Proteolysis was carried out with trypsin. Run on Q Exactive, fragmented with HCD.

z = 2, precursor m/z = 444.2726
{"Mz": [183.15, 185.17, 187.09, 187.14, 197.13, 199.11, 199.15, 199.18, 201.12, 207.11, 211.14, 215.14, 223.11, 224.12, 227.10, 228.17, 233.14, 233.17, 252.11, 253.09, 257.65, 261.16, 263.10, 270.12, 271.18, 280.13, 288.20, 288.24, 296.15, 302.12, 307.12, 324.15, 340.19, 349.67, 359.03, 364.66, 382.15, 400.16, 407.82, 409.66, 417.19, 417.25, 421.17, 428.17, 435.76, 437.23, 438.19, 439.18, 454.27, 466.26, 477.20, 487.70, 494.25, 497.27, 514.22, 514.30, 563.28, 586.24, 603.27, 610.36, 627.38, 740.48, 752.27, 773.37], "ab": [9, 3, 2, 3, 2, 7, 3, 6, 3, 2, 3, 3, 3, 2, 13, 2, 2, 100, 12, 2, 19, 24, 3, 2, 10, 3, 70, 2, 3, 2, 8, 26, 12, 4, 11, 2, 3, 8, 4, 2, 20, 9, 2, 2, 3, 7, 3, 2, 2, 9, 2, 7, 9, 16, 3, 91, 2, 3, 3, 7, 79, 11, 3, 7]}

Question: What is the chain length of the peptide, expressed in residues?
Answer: The peptide has 7 residues.

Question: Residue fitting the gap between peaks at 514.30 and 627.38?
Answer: Difference 113.08, in line with leucine or isoleucine (L/I) (residue mass 113.08).

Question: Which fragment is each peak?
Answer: 288.20 y2, 417.25 y3, 514.30 y4, 257.65 y4++, 627.38 y5, 740.48 y6, 261.16 b2, 271.18 y2-NH3, 497.27 y4-NH3, 610.36 y5-NH3, 233.17 a2, 435.76 precursor-NH3++, 183.15 int LP-CO, 199.11 int PE-CO, 211.14 int LP, 227.10 int PE, 340.19 int LPE

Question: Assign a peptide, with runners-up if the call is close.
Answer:
- FILPELR (0.99)